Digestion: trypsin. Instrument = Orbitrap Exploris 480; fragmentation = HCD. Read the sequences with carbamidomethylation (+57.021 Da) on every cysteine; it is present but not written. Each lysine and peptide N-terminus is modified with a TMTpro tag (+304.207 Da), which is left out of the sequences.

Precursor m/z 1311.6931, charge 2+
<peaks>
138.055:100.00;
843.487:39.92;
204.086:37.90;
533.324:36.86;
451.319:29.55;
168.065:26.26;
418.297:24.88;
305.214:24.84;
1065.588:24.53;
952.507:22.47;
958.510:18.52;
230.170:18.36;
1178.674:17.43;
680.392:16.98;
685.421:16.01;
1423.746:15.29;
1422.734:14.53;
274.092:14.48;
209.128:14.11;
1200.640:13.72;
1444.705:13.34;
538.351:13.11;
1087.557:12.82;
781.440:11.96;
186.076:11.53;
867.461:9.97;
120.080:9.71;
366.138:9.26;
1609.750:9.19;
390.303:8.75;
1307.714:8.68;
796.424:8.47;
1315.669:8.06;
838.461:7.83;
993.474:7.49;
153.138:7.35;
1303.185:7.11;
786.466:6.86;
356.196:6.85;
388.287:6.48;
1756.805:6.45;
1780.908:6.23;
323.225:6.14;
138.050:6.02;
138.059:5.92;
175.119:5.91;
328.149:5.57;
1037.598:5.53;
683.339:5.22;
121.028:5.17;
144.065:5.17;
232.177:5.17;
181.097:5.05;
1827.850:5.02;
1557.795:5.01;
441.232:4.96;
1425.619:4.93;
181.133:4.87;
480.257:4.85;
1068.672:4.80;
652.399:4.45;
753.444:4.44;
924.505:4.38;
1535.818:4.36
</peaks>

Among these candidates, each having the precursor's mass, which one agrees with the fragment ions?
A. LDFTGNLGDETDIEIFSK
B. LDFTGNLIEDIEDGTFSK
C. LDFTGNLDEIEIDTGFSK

Answer: B

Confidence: high
Peak annotations: 451.32 y1, 538.35 y2, 685.42 y3, 786.47 y4, 843.49 y5, 958.51 y6, 1087.56 y7, 1200.64 y8, 1315.67 y9, 1444.71 y10, 1557.80 y11, 418.30 b1, 533.32 b2, 680.39 b3, 781.44 b4, 838.46 b5, 952.51 b6, 1065.59 b7, 1178.67 b8, 1307.71 b9, 1422.73 b10, 1535.82 b11, 390.30 a1, 652.40 a3, 753.44 a4, 924.51 a6, 1037.60 a7, 1303.19 precursor-NH3²⁺, 120.08 F immonium, 305.21 whole tag, 1423.75 b10 13C